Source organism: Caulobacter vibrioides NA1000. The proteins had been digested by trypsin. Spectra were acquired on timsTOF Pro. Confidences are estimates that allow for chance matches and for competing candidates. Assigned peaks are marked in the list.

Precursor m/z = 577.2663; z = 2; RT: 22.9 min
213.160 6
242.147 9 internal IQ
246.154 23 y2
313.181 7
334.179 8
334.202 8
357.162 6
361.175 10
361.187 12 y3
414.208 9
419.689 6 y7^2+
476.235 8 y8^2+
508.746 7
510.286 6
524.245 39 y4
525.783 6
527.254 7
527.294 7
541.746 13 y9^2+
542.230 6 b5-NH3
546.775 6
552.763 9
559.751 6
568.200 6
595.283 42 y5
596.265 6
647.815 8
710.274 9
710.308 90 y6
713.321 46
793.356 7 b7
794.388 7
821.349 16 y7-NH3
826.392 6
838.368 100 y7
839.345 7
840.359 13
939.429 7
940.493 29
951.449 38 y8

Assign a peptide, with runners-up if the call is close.
AMIQDAYDAR, probability 99%

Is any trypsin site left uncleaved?
No, none.

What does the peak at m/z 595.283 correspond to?
m/z: 595.283 | Ion: y5 | Description: the last 5 residues (AYDAR), charge 1+